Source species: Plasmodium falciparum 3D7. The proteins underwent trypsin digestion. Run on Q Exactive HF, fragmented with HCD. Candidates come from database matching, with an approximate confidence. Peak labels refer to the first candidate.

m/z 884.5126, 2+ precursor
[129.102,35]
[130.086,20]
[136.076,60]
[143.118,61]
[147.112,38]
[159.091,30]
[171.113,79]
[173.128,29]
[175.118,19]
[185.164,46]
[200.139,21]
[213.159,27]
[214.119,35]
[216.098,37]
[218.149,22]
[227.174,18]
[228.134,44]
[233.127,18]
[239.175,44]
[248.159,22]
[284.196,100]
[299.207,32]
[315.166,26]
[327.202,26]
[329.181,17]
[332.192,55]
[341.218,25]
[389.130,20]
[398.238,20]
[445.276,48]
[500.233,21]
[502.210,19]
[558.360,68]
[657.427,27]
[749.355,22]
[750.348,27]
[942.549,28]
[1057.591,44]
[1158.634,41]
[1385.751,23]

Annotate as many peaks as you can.
y1-H2O+ = 129.102, y1-NH3+ = 130.086, a2+ = 143.118, y1+ = 147.112, b2+ = 171.113, int. IV-CO = 185.164, y2-H2O+ = 200.139, int. IV = 213.159, int. VGG = 214.119, y2+ = 218.149, int. II = 227.174, int. LN = 228.134, b3+ = 284.196, y3-NH3+ = 315.166, int. IVGG = 327.202, int. GGLT = 329.181, y3+ = 332.192, int. LLN = 341.218, int. TN(deam)GD = 389.130, y4+ = 445.276, y5+ = 558.360, y6+ = 657.427, y10+ = 1057.591, y11+ = 1158.634, y14+ = 1385.751

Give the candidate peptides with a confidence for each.
GIIVGGLTN(deam)GDIVLLNAK
Assignment confidence: 98%

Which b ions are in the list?
b2 and b3.